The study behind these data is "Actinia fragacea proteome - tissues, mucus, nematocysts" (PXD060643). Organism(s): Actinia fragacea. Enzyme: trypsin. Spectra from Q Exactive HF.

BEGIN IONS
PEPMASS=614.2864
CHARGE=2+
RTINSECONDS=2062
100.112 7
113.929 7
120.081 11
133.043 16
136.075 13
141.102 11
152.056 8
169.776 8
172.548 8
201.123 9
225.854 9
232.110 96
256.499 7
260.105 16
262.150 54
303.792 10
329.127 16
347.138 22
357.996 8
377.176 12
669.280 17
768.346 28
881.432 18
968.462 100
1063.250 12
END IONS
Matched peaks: 262.150 y2, 377.176 y3, 669.280 y5, 768.346 y6, 881.432 y7, 968.462 y8, 260.105 b2, 347.138 b3, 329.127 b3-H2O, 133.043 a1, 232.110 a2, 201.123 internal SL, 136.075 imm Y
Proposed peptides:
1. C(+57.02)VSLVEYDSR | 99%
Modifications: carbamidomethylation on C1; Chemical formula: C51H82N14O19S; Theoretical neutral mass: 1226.5601 Da; Mass error: -1.5 ppm; Intensity explained: 80%; Bonds covered: 6 of 9; Observed mass: 1226.558 Da; Order not shown by the fragments: C1-V2, E6-Y7, S9-R10